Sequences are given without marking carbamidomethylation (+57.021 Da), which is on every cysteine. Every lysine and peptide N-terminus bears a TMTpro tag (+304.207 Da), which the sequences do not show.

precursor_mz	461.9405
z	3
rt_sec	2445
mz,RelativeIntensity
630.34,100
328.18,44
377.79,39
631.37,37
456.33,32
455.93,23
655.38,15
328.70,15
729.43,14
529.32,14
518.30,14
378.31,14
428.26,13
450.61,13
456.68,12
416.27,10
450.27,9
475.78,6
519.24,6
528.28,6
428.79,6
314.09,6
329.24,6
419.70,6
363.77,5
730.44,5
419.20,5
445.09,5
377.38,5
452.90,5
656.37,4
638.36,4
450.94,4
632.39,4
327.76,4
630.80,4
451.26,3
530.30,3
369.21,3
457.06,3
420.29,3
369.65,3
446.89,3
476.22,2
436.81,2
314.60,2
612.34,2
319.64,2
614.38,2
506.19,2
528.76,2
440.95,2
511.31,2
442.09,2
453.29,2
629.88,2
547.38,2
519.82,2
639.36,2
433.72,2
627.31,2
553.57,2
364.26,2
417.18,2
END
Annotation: y4 = 416.27 | y5 = 529.32 | y6 = 630.34 | y7 = 729.43 | b2 = 518.30 | b3 = 655.38 | b3^2 = 328.18 | b4^2 = 377.79 | b5^2 = 428.26 | b7^2 = 528.28 | b3-NH3 = 638.36 | parent-H2O^3 = 456.33 | y4 13C = 417.18 | b2 13C = 519.24 | y5 13C = 530.30 | b3-NH3 13C = 639.36 | b3 13C = 656.37 | y7 13C = 730.44
Best candidate: VNHVTLSGPR
Confidence in the match: confident
Modified residues: only the fixed ones; Error: +3.0 ppm; Share of listed intensity explained: 57%; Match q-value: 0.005; Precursor neutral mass: 1382.800 Da; Order not shown by the fragments: V1-N2, G8-R10

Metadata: Derived from Macaca mulatta. Sample conditions: run type: fraction series; material: seminal fluid; mixed conditions: pre-THC, moderate THC, heavy THC and post-discontinuation samples plus pooled reference. enzyme=trypsin. What were the spectra measured on? Orbitrap Fusion. Fragment masses are of low resolution, good to about 0.5 m/z.